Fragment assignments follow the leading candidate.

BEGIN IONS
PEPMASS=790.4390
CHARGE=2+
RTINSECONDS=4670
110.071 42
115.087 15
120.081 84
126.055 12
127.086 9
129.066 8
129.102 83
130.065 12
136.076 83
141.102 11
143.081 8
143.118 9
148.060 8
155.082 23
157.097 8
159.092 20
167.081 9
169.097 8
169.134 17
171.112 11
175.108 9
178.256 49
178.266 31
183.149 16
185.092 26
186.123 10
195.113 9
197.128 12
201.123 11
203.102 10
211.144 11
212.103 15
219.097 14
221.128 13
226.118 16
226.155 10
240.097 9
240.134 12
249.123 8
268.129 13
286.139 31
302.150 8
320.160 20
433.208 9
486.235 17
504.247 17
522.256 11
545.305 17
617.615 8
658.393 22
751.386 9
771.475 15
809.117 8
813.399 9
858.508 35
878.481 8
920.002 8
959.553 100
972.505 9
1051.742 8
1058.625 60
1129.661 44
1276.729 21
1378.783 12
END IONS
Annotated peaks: 148.060 (y1 +E) | 219.097 (y2 +A) | 545.305 (y5 +RVA) | 658.393 (y6 +L) | 771.475 (y7 +I) | 858.508 (y8 +S) | 959.553 (y9 +T) | 1058.625 (y10 +V) | 1129.661 (y11 +A) | 1276.729 (y12 +F) | 203.102 (b2 +TT) | 522.256 (b5 +TFA) | 185.092 (b2-H2O) | 286.139 (b3-H2O) | 433.208 (b4-H2O) | 504.247 (b5-H2O) | 175.108 (a2) | 115.087 (internal-AA-CO) | 143.081 (internal-AA) | 143.118 (internal-AV-CO) | 171.112 (internal-AV) | 201.123 (internal-VT) | 221.128 (internal-TF-CO) | 249.123 (internal-TF) | 302.150 (internal-TFA-H2O) | 320.160 (internal-TFA) | 120.081 (Imm-F)
First choice: TTTFAVTSILRVAAE (confidence 0.99)
Mods: none; Formula: C70H118N18O23; Theoretical neutral mass: 1578.8617 Da; Precursor error: +1.1 ppm; Bonds covered: 11 of 14; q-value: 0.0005; Source protein: Immunoglobulin heavy constant alpha 1 (IGHA1, P01876); Location: 289-303; Species: Homo sapiens; Stretches of unproven order: R11-A13

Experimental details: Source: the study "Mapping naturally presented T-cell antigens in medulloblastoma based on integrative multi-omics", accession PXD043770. The material is from Homo sapiens. Sample conditions: material: brain tumor tissue; clinical group: medulloblastoma; extract: HLA class II immunoprecipitation (Tü39 and L243). No enzymatic digestion preceded the measurement of these peptides. Acquisition: HCD on Orbitrap Fusion Lumos.